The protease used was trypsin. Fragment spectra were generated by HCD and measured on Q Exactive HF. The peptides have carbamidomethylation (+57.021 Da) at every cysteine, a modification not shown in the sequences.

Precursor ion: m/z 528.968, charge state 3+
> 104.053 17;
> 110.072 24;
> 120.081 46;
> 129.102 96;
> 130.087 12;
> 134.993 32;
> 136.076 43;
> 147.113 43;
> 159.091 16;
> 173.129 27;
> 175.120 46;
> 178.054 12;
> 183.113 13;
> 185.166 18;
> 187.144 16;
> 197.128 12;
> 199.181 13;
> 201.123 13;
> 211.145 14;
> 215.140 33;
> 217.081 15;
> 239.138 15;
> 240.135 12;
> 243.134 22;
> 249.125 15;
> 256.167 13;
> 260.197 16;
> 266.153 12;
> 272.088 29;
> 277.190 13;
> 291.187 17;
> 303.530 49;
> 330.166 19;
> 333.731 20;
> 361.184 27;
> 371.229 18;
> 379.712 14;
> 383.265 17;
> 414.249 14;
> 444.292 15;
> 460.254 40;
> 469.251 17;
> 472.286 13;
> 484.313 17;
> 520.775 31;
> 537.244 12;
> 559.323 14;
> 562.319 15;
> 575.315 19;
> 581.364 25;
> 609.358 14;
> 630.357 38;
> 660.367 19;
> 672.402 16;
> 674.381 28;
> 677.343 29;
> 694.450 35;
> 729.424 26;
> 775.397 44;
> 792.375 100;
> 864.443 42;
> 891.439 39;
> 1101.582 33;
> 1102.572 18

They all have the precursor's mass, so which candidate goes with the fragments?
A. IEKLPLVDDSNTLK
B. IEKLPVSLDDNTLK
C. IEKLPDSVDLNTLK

Select A (IEKLPLVDDSNTLK).

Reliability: 99%
Fragment annotation: 129.102 [y1-H2O] | 130.087 [y1-NH3] | 147.113 [y1] | 215.140 [a2] | 243.134 [b2] | 260.197 [y2] | 291.187 [b5++] | 371.229 [b3] | 484.313 [b4] | 562.319 [y5] | 581.364 [b5] | 677.343 [y6] | 694.450 [b6] | 792.375 [y7] | 891.439 [y8] | 1101.582 [y10]